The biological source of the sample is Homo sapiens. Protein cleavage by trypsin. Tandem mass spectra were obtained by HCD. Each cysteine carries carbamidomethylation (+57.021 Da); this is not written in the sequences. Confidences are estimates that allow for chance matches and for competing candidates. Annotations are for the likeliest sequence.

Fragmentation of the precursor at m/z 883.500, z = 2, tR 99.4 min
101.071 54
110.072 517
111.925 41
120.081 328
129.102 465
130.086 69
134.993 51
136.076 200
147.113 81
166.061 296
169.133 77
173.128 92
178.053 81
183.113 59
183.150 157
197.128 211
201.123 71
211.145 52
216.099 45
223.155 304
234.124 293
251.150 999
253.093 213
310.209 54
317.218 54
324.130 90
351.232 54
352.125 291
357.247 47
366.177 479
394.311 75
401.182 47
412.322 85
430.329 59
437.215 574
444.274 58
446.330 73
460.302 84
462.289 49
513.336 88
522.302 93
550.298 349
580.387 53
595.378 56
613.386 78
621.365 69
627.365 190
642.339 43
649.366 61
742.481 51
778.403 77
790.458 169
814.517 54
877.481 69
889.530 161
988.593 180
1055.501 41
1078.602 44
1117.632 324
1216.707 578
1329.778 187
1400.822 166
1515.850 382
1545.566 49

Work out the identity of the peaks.
147.113 -> y1 | 790.458 -> y6 | 889.530 -> y7 | 988.593 -> y8 | 1117.632 -> y9 | 1216.707 -> y10 | 1329.778 -> y11 | 1400.822 -> y12 | 1515.850 -> y13 | 251.150 -> b2 | 366.177 -> b3 | 437.215 -> b4 | 550.298 -> b5 | 649.366 -> b6 | 778.403 -> b7 | 877.481 -> b8 | 129.102 -> y1-H2O | 130.086 -> y1-NH3 | 223.155 -> a2 | 522.302 -> a5 | 173.128 -> internal VT-CO | 183.113 -> internal VT-H2O | 201.123 -> internal VT | 253.093 -> internal HD | 324.130 -> internal HDA | 110.072 -> imm(H)

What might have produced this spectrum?
LHDAIVEVVTCLLRK (high)

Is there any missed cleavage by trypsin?
Yes; the enzyme missed 1, after R14.